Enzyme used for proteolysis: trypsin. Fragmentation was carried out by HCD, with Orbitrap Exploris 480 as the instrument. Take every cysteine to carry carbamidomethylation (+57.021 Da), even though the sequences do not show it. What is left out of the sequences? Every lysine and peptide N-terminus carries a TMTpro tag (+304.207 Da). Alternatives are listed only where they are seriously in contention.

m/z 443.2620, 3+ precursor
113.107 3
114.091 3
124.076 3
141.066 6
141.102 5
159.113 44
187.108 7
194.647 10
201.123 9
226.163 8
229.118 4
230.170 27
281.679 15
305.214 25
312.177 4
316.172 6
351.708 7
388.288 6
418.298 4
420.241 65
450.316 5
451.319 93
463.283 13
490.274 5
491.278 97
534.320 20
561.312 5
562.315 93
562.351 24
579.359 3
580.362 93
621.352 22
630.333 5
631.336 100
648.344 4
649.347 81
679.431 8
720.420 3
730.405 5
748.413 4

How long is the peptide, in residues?
Peptide length = 7 residues.

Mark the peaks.
y1 = 451.32; y1(2+) = 226.16; y2 = 580.36; y3 = 679.43; b1 = 420.24; b2 = 491.28; b3 = 562.32; b4 = 649.35; b5 = 748.41; y2-H2O = 562.35; y2-H2O(2+) = 281.68; b4-H2O = 631.34; b5-H2O = 730.41; a2 = 463.28; a3 = 534.32; a4 = 621.35; a5 = 720.42; internal-SV-CO = 159.11; internal-SV = 187.11; internal-VE-CO = 201.12; internal-VE = 229.12; tag ion = 305.21

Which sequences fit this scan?
1. DAASVEK, 0.99

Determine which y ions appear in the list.
y1, y2 and y3.

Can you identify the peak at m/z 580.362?
m/z 580.362 is y2: the last 2 residues (EK), charge 1+.

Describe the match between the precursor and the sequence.
theoretical_mz=443.2620; error=+0.1 ppm.